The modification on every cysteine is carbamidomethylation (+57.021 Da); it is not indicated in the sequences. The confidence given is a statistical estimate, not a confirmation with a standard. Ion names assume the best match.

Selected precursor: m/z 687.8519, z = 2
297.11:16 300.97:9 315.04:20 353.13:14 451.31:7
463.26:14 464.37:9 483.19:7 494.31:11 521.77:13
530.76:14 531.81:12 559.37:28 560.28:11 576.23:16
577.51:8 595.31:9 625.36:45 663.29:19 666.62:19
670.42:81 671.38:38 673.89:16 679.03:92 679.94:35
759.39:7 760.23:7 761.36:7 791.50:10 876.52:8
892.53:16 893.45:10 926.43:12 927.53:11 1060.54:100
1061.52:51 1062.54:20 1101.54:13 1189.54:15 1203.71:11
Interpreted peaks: 463.26 -> y5, 576.23 -> y6, 663.29 -> y7, 791.50 -> y8, 892.53 -> y9, 1060.54 -> y11, 530.76 -> y11++, 1189.54 -> y12, 595.31 -> y12++, 315.04 -> b3, 483.19 -> b5, 521.77 -> y11-H2O++, 297.11 -> b3-H2O, 679.03 -> prec-H2O++, 893.45 -> y9 13C, 1061.52 -> y11 13C
Call: GKEPATQSLGGSSR (confident, 99%)
Chemical formula: C55H95N19O22; Calculated monoisotopic mass: 1373.6899 Da; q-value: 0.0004; Protein's organism: Homo sapiens

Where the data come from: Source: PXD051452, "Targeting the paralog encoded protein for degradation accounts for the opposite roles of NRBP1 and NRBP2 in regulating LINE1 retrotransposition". Derived from Homo sapiens. Conditions of this sample: strain: MCF-7; material: cells; extract: immunoprecipitate, in-gel trypsin digest. Enzymatic digestion was performed using trypsin. Fragment tolerance: 0.5 m/z.